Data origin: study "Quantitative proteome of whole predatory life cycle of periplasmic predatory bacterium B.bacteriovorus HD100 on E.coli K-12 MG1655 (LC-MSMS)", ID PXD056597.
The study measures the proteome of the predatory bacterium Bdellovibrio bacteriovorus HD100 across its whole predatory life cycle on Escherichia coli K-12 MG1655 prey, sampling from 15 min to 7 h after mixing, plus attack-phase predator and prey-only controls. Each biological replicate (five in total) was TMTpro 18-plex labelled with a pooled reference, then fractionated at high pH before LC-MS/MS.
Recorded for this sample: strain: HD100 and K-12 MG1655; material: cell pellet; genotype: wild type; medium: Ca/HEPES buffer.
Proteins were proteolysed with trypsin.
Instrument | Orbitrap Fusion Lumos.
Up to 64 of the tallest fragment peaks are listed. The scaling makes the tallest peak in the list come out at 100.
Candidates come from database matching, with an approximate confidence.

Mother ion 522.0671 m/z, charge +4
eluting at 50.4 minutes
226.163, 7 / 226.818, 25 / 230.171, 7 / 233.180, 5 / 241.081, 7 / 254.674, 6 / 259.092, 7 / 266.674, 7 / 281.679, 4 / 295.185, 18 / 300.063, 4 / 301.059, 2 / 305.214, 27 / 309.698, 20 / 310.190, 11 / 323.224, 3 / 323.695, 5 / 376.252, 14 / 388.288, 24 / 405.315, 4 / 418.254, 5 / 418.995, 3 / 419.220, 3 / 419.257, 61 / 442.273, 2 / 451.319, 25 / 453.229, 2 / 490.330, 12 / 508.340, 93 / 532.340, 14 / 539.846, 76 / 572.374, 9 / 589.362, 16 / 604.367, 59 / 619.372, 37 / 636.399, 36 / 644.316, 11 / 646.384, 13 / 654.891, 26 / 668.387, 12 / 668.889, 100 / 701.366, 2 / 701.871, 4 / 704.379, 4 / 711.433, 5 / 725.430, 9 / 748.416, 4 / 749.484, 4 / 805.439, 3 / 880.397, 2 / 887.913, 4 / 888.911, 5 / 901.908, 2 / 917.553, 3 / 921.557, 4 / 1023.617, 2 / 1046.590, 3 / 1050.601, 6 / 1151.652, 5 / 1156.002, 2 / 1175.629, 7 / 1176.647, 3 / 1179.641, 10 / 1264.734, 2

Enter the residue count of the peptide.
11 residues.

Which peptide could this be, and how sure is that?
(tmtpro)-NLGGK(tmtpro)EEIQGK(tmtpro)
How sure: 0.99

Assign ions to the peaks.
226.16 is y1(2+); 241.08 is internal EE-H2O; 254.67 is y2(2+); 259.09 is internal EE; 305.21 is cleaved tag; 310.19 is y3-NH3(2+); 419.26 is b1; 451.32 is y1; 490.33 is y2-H2O; 508.34 is y2; 532.34 is b2; 539.85 is b5(2+); 589.36 is b3; 604.37 is b6(2+); 619.37 is y3-NH3; 636.40 is y3; 646.38 is b4; 668.89 is b7(2+); 711.43 is y7-H2O(2+); 725.43 is b8(2+); 748.42 is internal GK(tmtpro)EE; 749.48 is y4

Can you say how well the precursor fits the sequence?
The computed m/z is 522.0676; the error is therefore -0.9 ppm.

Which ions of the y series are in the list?
y1, y2, y3 and y4.

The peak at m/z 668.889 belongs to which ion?
Ion: b7(2+). m/z: 668.889. Corresponds to the first 7 residues (NLGGKEE), charge 2+.